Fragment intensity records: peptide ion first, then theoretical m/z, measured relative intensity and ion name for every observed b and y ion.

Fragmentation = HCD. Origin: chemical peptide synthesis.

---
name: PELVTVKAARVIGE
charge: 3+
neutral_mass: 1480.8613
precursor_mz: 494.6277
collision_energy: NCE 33
masses: [148.0604, 205.0819, 227.1026, 318.1660, 340.1867, 358.2085, 419.7553, 422.2560, 439.2551, 455.2738, 471.7902, 533.3244, 540.3028, 571.8482, 573.3355, 582.8586, 628.3903, 639.4006, 644.3726, 667.9114, 692.9116, 715.4097, 843.5047, 942.5731, 1043.6207, 1142.6892]
heights: [0.16, 0.16, 0.54, 0.03, 0.43, 0.01, 0.04, 0.29, 0.19, 0.01, 0.05, 0.09, 0.15, 0.16, 0.07, 0.05, 0.33, 0.05, 0.32, 0.03, 0.40, 1.00, 0.36, 0.09, 0.12, 0.02]
ion: ["y1", "y2", "b2", "y3", "b3", "y7(2+)", "b8(2+)", "y8(2+)", "b4", "b9(2+)", "y9(2+)", "b10(2+)", "b5", "y11(2+)", "y5", "b11(2+)", "y12(2+)", "b12(2+)", "y6", "b13(2+)", "y13(2+)", "y7", "y8", "y9", "y10", "y11"]

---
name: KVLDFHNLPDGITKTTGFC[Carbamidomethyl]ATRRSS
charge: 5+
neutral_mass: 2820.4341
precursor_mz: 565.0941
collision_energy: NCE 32
masses: [106.0499, 169.0996, 193.0819, 228.1707, 339.1881, 341.2547, 349.1830, 370.7081, 381.5172, 415.1998, 427.7296, 456.2816, 457.8981, 484.2716, 491.5807, 492.7376, 521.2484, 529.2753, 548.2825, 560.6420, 571.7722, 586.6248, 590.3115, 594.3246, 603.3501, 606.3318, 618.8222, 618.9758, 622.2960, 656.6704, 662.3546, 675.3643, 686.3435, 694.6848, 725.8881, 736.8674, 740.3710, 789.3939, 793.4094, 821.9201, 827.7361, 854.4519, 879.4336, 927.9600, 967.5359, 984.5020, 1041.5234, 1108.5620]
heights: [0.04, 0.01, 0.01, 0.05, 0.01, 0.02, 0.01, 0.11, 0.01, 0.01, 0.29, 0.13, 0.08, 0.11, 0.14, 0.02, 0.18, 0.02, 0.35, 0.01, 0.40, 0.06, 0.08, 0.01, 0.06, 0.01, 0.11, 0.70, 1.00, 0.11, 0.01, 0.04, 0.30, 0.05, 0.01, 0.42, 0.09, 0.02, 0.02, 0.09, 0.03, 0.02, 0.09, 0.19, 0.03, 0.01, 0.01, 0.01]
ion: ["y1", "y4(3+)", "y2", "b2", "y6(2+)", "b3", "y3", "b6(2+)", "y10(3+)", "y11(3+)", "b7(2+)", "b4", "y12(3+)", "b8(2+)", "y13(3+)", "y8(2+)", "y9(2+)", "y14(3+)", "y15(3+)", "b15(3+)", "y10(2+)", "y16(3+)", "b10(2+)", "b16(3+)", "b5", "y5", "b11(2+)", "y17(3+)", "y11(2+)", "y18(3+)", "b18(3+)", "b12(2+)", "y12(2+)", "y19(3+)", "b13(2+)", "y13(2+)", "y20(3+)", "y21(3+)", "y14(2+)", "y15(2+)", "y22(3+)", "b7", "y16(2+)", "y17(2+)", "b8", "y18(2+)", "y19(2+)", "b20(2+)"]

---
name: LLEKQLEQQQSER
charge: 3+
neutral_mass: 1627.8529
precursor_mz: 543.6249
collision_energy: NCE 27
masses: [175.1190, 227.1754, 260.1297, 304.1616, 306.6894, 324.1590, 356.2180, 363.2314, 388.1883, 391.1936, 427.7527, 452.7096, 484.3130, 491.7820, 509.2516, 519.2521, 555.8113, 573.2809, 612.3715, 619.8406, 637.3284, 647.3107, 701.8497, 725.4556, 758.3917, 775.3693, 854.4982, 904.4119, 982.5568, 1017.4960, 1110.6154, 1145.5546]
heights: [0.05, 0.29, 0.02, 0.03, 0.01, 0.02, 0.03, 0.01, 0.05, 0.25, 0.05, 0.01, 0.02, 0.07, 0.01, 0.35, 0.04, 0.02, 0.07, 0.02, 0.18, 0.32, 1.00, 0.10, 0.45, 0.22, 0.15, 0.07, 0.05, 0.05, 0.01, 0.05]
ion: ["y1", "b2", "y4(2+)", "y2", "b5(2+)", "y5(2+)", "b3", "b6(2+)", "y6(2+)", "y3", "b7(2+)", "y7(2+)", "b4", "b8(2+)", "y8(2+)", "y4", "b9(2+)", "y9(2+)", "b5", "b10(2+)", "y10(2+)", "y5", "y11(2+)", "b6", "y12(2+)", "y6", "b7", "y7", "b8", "y8", "b9", "y9"]

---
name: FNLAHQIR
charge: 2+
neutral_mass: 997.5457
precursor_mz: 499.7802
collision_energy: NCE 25
masses: [175.1190, 262.1186, 277.1639, 288.2030, 312.6824, 369.2245, 375.2027, 416.2616, 426.2459, 446.2398, 553.3205, 583.2987, 624.3576, 711.3573, 737.4417, 824.4413, 851.4846]
heights: [0.14, 1.00, 0.14, 0.10, 0.11, 0.51, 0.36, 0.25, 0.58, 0.08, 0.90, 0.08, 1.00, 0.06, 0.61, 0.05, 0.11]
ion: ["y1", "b2", "y4(2+)", "y2", "y5(2+)", "y6(2+)", "b3", "y3", "y7(2+)", "b4", "y4", "b5", "y5", "b6", "y6", "b7", "y7"]

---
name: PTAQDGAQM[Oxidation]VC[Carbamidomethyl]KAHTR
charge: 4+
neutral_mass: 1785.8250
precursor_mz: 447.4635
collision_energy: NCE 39
masses: [175.1190, 199.1077, 242.6350, 270.1448, 276.1666, 306.6824, 340.1689, 386.6978, 398.2034, 413.2256, 436.2320, 484.2627, 509.7497, 513.2303, 570.2518, 612.3576, 772.3882, 871.4567]
heights: [0.43, 0.32, 0.05, 0.16, 0.31, 0.13, 0.05, 0.54, 0.43, 0.62, 0.21, 1.00, 0.21, 0.24, 0.16, 0.49, 0.67, 0.25]
ion: ["y1", "b2", "y4(2+)", "b3", "y2", "y5(2+)", "y8(3+)", "y6(2+)", "b4", "y3", "y7(2+)", "y4", "y8(2+)", "b5", "b6", "y5", "y6", "y7"]

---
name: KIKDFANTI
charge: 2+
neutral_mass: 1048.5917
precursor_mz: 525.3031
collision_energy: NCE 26
masses: [132.1019, 233.1496, 242.1863, 347.1925, 370.2813, 409.2320, 418.2296, 459.7558, 485.3082, 565.2980, 632.3766, 703.4138, 808.4199, 817.4567, 918.5043, 921.5040]
heights: [0.26, 0.98, 0.17, 0.13, 0.13, 0.16, 0.05, 0.94, 0.21, 0.09, 0.15, 0.52, 0.41, 1.00, 0.46, 0.43]
ion: ["y1", "y2", "b2", "y3", "b3", "b7(2+)", "y4", "b8(2+)", "b4", "y5", "b5", "b6", "y7", "b7", "b8", "y8"]

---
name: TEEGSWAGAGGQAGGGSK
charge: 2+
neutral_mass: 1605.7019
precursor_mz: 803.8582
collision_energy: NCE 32
masses: [147.1128, 231.0975, 234.1448, 291.1663, 348.1878, 360.1401, 405.2092, 417.1616, 476.2463, 504.1936, 604.3049, 661.3264, 690.2729, 718.3478, 761.3101, 789.3849, 846.4064, 917.4435, 1103.5228, 1190.5549, 1247.5763, 1376.6189]
heights: [0.02, 0.33, 0.03, 0.04, 0.10, 0.10, 0.25, 0.04, 0.21, 0.05, 0.04, 0.14, 0.01, 0.47, 0.02, 0.20, 1.00, 0.77, 0.27, 0.08, 0.14, 0.07]
ion: ["y1", "b2", "y2", "y3", "y4", "b3", "y5", "b4", "y6", "b5", "y7", "y8", "b6", "y9", "b7", "y10", "y11", "y12", "y13", "y14", "y15", "y16"]

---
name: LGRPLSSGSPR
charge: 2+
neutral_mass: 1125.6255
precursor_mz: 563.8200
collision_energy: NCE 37
masses: [171.1128, 175.1190, 272.1717, 327.2139, 400.7167, 416.2252, 478.7672, 503.2572, 507.2780, 537.3508, 590.2892, 624.3828, 703.3734, 711.4148, 768.4363, 800.4261, 855.4683]
heights: [0.06, 0.24, 0.12, 0.47, 0.13, 0.05, 0.04, 0.06, 0.03, 0.02, 0.25, 0.02, 0.11, 0.03, 0.09, 1.00, 0.27]
ion: ["b2", "y1", "y2", "b3", "y8(2+)", "y4", "y9(2+)", "y5", "y10(2+)", "b5", "y6", "b6", "y7", "b7", "b8", "y8", "b9"]

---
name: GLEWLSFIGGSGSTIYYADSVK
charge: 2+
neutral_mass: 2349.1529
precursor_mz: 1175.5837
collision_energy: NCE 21
masses: [333.2133, 599.3188, 833.4192, 845.4039, 946.5033, 1003.5247, 1090.5310, 1147.5782, 1203.5892, 1204.5997, 1290.6212, 1347.6427, 1404.6642, 1517.7482, 1664.8167, 1751.8486]
heights: [0.15, 0.21, 0.29, 0.17, 0.39, 0.14, 0.14, 0.22, 0.32, 0.19, 0.15, 0.32, 1.00, 0.40, 0.15, 0.26]
ion: ["y3", "b5", "b7", "y7", "b8", "b9", "y20(2+)", "b11", "y11", "b12", "y12", "y13", "y14", "y15", "y16", "y17"]

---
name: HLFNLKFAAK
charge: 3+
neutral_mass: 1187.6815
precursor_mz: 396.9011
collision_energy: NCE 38
masses: [147.1128, 218.1499, 251.1503, 289.1870, 398.2187, 436.2554, 486.2767, 512.2616, 564.3504, 625.3456]
heights: [0.70, 0.45, 1.00, 0.28, 0.21, 0.31, 0.05, 0.28, 0.10, 0.16]
ion: ["y1", "y2", "b2", "y3", "b3", "y4", "b8(2+)", "b4", "y5", "b5"]

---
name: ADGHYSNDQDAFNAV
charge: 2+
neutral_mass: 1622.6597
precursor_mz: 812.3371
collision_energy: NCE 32
masses: [118.0863, 187.0713, 189.1234, 244.0928, 303.1663, 381.1517, 430.6621, 450.2347, 494.6914, 544.2150, 552.2049, 587.7234, 631.2471, 661.2576, 718.2791, 745.2900, 753.7977, 860.3170, 988.3755, 1103.4025, 1174.4396, 1321.5079, 1435.5509]
heights: [0.09, 0.12, 0.29, 0.13, 0.14, 0.42, 0.17, 0.04, 0.13, 0.55, 0.90, 0.27, 0.26, 0.05, 0.09, 0.25, 0.40, 0.40, 0.32, 0.67, 1.00, 0.25, 0.07]
ion: ["y1", "b2", "y2", "b3", "y3", "b4", "b8(2+)", "y4", "b9(2+)", "b5", "b10(2+)", "b11(2+)", "b6", "b12(2+)", "b13(2+)", "b7", "b14(2+)", "b8", "b9", "b10", "b11", "b12", "b13"]